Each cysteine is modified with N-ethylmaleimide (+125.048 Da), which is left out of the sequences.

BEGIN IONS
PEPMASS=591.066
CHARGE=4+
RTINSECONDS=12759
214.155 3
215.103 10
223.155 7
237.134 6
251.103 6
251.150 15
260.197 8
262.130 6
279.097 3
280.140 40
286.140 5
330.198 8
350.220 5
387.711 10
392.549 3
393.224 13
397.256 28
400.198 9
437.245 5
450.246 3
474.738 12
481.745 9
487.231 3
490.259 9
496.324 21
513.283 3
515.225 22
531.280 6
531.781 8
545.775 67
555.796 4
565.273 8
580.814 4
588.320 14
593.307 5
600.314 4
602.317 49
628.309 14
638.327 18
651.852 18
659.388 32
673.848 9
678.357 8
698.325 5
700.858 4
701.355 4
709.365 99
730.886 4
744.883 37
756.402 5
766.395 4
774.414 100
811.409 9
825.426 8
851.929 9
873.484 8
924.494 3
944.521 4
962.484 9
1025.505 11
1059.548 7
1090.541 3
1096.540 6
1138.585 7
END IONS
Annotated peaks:
260.197 y2
397.256 y3
496.324 y4
659.388 y5
330.198 y5 2+
774.414 y6
387.711 y6 2+
873.484 y7
437.245 y7 2+
944.521 y8
1059.548 y9
280.140 b3
393.224 b4
450.246 b5
565.273 b6
678.357 b7
825.426 b8
962.484 b9
481.745 b9 2+
1090.541 b10
545.775 b10 2+
602.317 b11 2+
651.852 b12 2+
709.365 b13 2+
744.883 b14 2+
851.929 b16 2+
701.355 b19 3+
756.402 y6-H2O
262.130 b3-H2O
593.307 b11-H2O 2+
700.858 b13-NH3 2+
215.103 internal VD
223.155 internal HI-CO
237.134 internal VH
251.103 internal DY-CO
251.150 internal HI
279.097 internal DY
286.140 internal IGD
350.220 internal VHL
400.198 internal YVH
513.283 internal YVHL
515.225 internal DYVH
Hits:
1) AAHIGDIFHQIVDAVDYVHLK	very high
Elemental formula: C109H165N29O30 | Calculated monoisotopic mass: 2360.2277 Da | Cleavages seen: 17 of 20 | Precursor neutral mass: 2360.235 Da

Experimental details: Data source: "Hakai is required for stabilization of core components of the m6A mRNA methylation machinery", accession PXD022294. This sample is of Drosophila melanogaster origin. Recorded for this sample: strain: S2R+; material: cells; genotype: control knockdown (lacZ dsRNA). Protease: trypsin. Instrument: Q Exactive Plus (fragmentation by HCD).